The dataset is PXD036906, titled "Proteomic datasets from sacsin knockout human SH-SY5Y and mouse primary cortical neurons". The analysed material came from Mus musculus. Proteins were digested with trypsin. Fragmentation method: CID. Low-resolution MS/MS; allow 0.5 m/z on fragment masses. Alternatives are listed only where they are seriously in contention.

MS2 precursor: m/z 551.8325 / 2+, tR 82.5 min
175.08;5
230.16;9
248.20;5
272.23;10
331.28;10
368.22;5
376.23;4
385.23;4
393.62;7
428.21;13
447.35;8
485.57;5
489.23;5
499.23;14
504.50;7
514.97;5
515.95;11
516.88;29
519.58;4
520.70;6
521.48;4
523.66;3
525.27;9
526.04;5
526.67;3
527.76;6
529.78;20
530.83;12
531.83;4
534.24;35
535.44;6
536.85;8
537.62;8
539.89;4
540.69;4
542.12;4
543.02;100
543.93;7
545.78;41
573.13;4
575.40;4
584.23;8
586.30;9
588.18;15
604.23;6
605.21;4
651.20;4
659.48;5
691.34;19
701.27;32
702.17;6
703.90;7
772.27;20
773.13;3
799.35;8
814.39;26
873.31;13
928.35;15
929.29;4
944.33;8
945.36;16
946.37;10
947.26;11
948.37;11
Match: (+229.16)-TWALLNR - 98%
Theoretical neutral mass: 1101.6498 Da
Share of listed intensity explained: 37%
Cleavages seen: 6 of 6
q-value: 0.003
Protein's organism: Mus musculus
Order not fixed by the main ion series: none
Labelled peaks: 175.08: y1 +R, 586.30: y5, 772.27: y6 +W, 331.28: b1 +(+229.16)-T, 588.18: b3 +WA, 701.27: b4 +L, 814.39: b5 +L, 928.35: b6 +N, 499.23: b2-18, 489.23: a2, 543.02: parent-18^2+, 702.17: b4 isotope, 773.13: y6 isotope, 929.29: b6 isotope